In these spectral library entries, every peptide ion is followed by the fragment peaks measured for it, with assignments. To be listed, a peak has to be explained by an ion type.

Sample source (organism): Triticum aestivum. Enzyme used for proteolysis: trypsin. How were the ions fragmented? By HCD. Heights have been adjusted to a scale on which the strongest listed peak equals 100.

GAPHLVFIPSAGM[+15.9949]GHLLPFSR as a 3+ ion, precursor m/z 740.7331
110.07, 62 imm H
120.08, 89 imm F
175.12, 54 y1
335.18, 21 a4
348.20, 24 internal-PHL
360.23, 30 internal-LVF
363.18, 41 b4
447.27, 11 internal-PHLV
448.27, 34 a5
476.26, 43 b5
506.27, 100 y4
547.34, 10 a6
575.34, 26 b6
619.36, 45 y5
661.35, 70 y13-CH4SO²⁺
693.35, 93 y13²⁺
707.42, 10 internal-PHLVFI
722.40, 27 b7
732.44, 43 y6
835.48, 23 b8
869.50, 15 y7
926.53, 26 y8
1066.58, 15 y10-CH4SO
1224.66, 11 y12-CH4SO
1321.70, 56 y13-CH4SO
1385.71, 43 y13
Probability: 99%

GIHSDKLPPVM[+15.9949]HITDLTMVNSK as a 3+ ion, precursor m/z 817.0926
110.07, 100 imm H
129.10, 49 y1-H2O
130.09, 18 y1-NH3
143.12, 12 a2
147.11, 28 y1
225.10, 11 internal-HS
234.15, 22 y2
290.16, 16 b3-H2O
308.17, 26 b3
348.19, 23 y3
395.20, 7 b4
447.26, 15 y4
510.23, 9 b5
578.29, 12 y5
629.83, 6 y11²⁺
638.33, 11 b6
664.85, 7 b12²⁺
679.35, 9 y6
721.39, 12 b13²⁺
733.40, 12 b7-H2O
734.40, 8 b7-NH3
751.42, 21 b7
760.39, 15 y20³⁺
792.43, 6 y7
829.42, 7 b15²⁺
849.93, 22 y15²⁺
927.98, 7 b17-NH3²⁺
1008.51, 34 y9
1103.56, 7 y10-H2O
1121.58, 12 y10
1258.62, 8 y11
1698.83, 7 y15
Probability: 99%